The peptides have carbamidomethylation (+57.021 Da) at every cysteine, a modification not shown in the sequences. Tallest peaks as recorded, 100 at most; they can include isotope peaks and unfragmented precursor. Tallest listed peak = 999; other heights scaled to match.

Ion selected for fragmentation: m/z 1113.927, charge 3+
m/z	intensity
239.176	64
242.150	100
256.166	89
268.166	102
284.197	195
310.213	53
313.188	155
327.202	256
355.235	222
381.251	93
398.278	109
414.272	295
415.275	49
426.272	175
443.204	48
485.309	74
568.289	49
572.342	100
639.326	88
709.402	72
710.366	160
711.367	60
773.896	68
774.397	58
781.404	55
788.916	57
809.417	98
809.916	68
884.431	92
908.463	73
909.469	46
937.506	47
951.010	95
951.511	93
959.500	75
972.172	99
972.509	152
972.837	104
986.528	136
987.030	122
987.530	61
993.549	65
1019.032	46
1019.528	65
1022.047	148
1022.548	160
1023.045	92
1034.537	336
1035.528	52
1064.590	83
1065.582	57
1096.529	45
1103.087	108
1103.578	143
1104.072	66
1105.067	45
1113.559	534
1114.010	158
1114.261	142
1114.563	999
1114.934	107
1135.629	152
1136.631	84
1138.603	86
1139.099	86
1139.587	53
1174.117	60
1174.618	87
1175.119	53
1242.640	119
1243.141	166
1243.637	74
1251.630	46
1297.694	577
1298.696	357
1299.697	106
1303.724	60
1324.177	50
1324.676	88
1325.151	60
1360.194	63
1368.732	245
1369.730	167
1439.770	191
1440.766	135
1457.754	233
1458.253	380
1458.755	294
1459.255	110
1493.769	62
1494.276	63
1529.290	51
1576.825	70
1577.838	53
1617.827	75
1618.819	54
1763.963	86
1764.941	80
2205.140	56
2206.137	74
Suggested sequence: LAVAAPVAYHAAPAPVTYHAAPAAVSYHSAPVAK
Assignment confidence: very high
Formula: C156H235N41O41; Cleavages seen: 18 of 33
Interpreted peaks: y13 at 1297.694; y29 2+ iso1 at 1458.253; y13 iso1 at 1298.696; y4 at 414.272; y29 2+ iso2 at 1458.755; y14 at 1368.732; y29 2+ at 1457.754; b4 at 355.235; b3 at 284.197; y15 at 1439.770; b5 at 426.272; y14 iso1 at 1369.730; y25 2+ iso1 at 1243.141; b21 2+ iso1 at 1022.548; int. AVAA at 313.188; b12 at 1135.629; b21 2+ at 1022.047; b20 2+ at 986.528; y15 iso1 at 1440.766; b20 2+ iso1 at 987.030; y25 2+ at 1242.640; y29 2+ iso3 at 1459.255; a5 at 398.278; y22 2+ at 1103.087; y13 iso2 at 1299.697; int. APV at 268.166; y6 at 572.342; int. AVA at 242.150; b19 2+ at 951.010; b19 2+ iso1 at 951.511; b21 2+ iso2 at 1023.045; int. PVAYHA at 639.326; y26 2+ iso1 at 1324.676; y24 2+ iso1 at 1174.618; y23 2+ at 1138.603; b18 at 1763.963; y23 2+ iso1 at 1139.099; b12 iso1 at 1136.631; b11 at 1064.590; y9 at 959.500; y22 iso1 at 2206.137; y25 2+ iso2 at 1243.637; y5 at 485.309; y7 at 709.402; y16 at 1576.825; b10 at 993.549; y31 3+ at 1019.528; b20 2+ iso2 at 987.530; y24 2+ at 1174.117; b14 at 1303.724; y16 2+ at 788.916; y22 at 2205.140; y16 iso1 at 1577.838; y24 2+ iso2 at 1175.119; y26 2+ at 1324.177; y4 iso1 at 415.275; int. PVAYH at 568.289; int. AYHA at 443.204; y20 2+ at 1019.032

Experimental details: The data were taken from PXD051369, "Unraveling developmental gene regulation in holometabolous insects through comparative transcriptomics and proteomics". The sample material stems from Bombyx mori. Recorded for this sample: material: whole animal; time: pupa, day 3 post-pupation; stage: pupa. The peptides result from digestion with trypsin. Fragmentation was carried out by HCD, with Orbitrap Exploris 480 as the instrument.